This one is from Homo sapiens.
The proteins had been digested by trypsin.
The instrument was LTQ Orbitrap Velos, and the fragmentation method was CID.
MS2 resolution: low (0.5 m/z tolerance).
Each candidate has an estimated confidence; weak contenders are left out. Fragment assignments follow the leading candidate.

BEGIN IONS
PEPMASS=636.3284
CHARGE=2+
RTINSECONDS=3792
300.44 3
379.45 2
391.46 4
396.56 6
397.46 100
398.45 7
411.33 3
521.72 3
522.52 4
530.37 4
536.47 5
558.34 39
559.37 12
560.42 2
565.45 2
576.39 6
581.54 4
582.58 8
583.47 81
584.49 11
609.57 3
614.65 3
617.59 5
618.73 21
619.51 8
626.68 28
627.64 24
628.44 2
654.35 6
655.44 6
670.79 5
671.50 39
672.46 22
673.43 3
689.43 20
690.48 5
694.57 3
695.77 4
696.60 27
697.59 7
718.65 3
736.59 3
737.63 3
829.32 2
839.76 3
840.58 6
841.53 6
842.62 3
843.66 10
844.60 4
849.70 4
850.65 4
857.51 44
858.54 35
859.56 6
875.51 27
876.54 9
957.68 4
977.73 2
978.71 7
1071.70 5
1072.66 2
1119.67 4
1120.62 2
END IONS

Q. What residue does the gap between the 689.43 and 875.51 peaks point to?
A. Measured gap 186.08 versus residue mass 186.08: a match to tryptophan (W).

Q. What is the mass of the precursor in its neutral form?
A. Applying (m/z − 1.00728) × 2 yields 1270.642 Da.

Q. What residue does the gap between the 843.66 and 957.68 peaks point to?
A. The gap amounts to 114.02; the matching residue is asparagine (N) at residue mass 114.04.

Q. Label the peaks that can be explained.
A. 300.44 [y2] | 397.46 [y3] | 583.47 [y4] | 696.60 [y5] | 843.66 [y6] | 957.68 [y7] | 1071.70 [y8] | 536.47 [y8 2+] | 576.39 [b5] | 689.43 [b6] | 875.51 [b7] | 1119.67 [b9] | 379.45 [y3-H2O] | 565.45 [y4-H2O] | 411.33 [b4-H2O] | 558.34 [b5-H2O] | 671.50 [b6-H2O] | 857.51 [b7-H2O] | 398.45 [y3 M+1] | 584.49 [y4 M+1] | 690.48 [b6 M+1] | 697.59 [y5 M+1] | 844.60 [y6 M+1] | 876.54 [b7 M+1] | 1072.66 [y8 M+1] | 1120.62 [b9 M+1]

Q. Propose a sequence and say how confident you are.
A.
  EANNFLWPFK[Label:13C(6)] (secure)

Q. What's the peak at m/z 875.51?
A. The peak at m/z 875.51 comes from b7, that is, the first 7 residues (EANNFLW), charge 1+.

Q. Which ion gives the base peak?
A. The peak at m/z 397.46 belongs to y3, i.e. the last 3 residues (PFK), charge 1+.

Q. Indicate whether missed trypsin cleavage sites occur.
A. Count: 0.

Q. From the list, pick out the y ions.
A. y2, y3, y4, y5, y6, y7 and y8.